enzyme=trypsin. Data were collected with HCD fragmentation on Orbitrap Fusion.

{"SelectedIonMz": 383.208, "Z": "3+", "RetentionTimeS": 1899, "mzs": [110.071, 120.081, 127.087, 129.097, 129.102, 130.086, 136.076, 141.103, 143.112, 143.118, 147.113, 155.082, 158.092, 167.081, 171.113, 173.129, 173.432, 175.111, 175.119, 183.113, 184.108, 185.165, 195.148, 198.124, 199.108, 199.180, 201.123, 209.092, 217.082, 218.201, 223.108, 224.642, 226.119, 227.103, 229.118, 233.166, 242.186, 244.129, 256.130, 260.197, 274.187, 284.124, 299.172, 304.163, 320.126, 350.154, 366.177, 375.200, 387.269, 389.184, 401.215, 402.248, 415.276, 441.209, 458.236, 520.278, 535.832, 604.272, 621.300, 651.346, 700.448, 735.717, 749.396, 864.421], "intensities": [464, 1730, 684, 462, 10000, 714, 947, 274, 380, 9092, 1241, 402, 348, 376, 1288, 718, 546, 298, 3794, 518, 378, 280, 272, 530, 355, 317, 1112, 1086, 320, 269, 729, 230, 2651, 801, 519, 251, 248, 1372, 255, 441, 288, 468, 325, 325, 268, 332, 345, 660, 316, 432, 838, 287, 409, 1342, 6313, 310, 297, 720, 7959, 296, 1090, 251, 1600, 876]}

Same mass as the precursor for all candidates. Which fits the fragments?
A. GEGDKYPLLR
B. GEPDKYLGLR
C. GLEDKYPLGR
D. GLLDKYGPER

Best fit: D
The matched b and y ions number 1 for A, 2 for B, 2 for C and 9 for D.

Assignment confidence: 99%
Assigned peaks: 127.087 is internal GP-CO, 136.076 is imm Y, 143.118 is a2+, 155.082 is internal GP, 158.092 is y1-NH3+, 171.113 is b2+, 175.119 is y1+, 199.108 is internal PE-CO, 201.123 is internal LD-CO, 209.092 is internal PE-H2O, 227.103 is internal PE, 229.118 is internal LD, 244.129 is internal DK, 284.124 is internal GPE, 304.163 is y2+, 375.200 is y6++, 401.215 is y3+, 441.209 is y4-NH3+, 458.236 is y4+, 520.278 is internal LDKY, 604.272 is y5-NH3+, 621.300 is y5+, 749.396 is y6+, 864.421 is y7+